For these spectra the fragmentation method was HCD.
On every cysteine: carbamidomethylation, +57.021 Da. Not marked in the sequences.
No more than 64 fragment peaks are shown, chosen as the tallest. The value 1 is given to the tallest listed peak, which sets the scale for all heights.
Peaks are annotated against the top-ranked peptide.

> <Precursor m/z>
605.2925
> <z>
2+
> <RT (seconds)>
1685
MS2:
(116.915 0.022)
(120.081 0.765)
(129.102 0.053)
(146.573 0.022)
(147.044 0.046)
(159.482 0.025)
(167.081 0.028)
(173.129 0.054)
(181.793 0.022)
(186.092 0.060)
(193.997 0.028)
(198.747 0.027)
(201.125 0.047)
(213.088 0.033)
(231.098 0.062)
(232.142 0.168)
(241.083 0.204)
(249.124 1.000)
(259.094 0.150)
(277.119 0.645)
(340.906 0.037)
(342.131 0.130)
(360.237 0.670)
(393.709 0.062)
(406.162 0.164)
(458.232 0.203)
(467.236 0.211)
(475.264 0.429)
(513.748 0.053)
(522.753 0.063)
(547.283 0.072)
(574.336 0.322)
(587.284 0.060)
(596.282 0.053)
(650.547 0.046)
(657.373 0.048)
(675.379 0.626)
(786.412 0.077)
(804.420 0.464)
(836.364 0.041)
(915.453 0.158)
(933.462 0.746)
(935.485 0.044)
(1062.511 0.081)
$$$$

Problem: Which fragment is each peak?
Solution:
ion	m/z
y3 +GRK	360.237
y4 +D	475.264
y5 +V	574.336
y6 +T	675.379
y7 +E	804.420
y8 +E	933.462
y8++	467.236
y9 +E	1062.511
b2 +FE	277.119
b3 +E	406.162
y1-H2O	129.102
y4-NH3	458.232
y6-H2O	657.373
y7-H2O	786.412
y7-H2O++	393.709
y8-H2O	915.453
y9-H2O++	522.753
a2	249.124
parent-H2O++	596.282
int(TV-CO)	173.129
int(TV)	201.125
int(ET-H2O)	213.088
int(ET)	231.098
int(EE-H2O)	241.083
int(EE)	259.094
imm. F	120.081

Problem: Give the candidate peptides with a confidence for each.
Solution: FEEETVDGRK - secure, 99%

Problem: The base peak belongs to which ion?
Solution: m/z 249.124: a2, the first 2 residues (FE), charge 1+, minus CO.

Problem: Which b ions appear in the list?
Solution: b2 and b3.

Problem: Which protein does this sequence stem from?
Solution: Cellular retinoic acid-binding protein 1 (CRABP1, P29762), residues 72 to 81.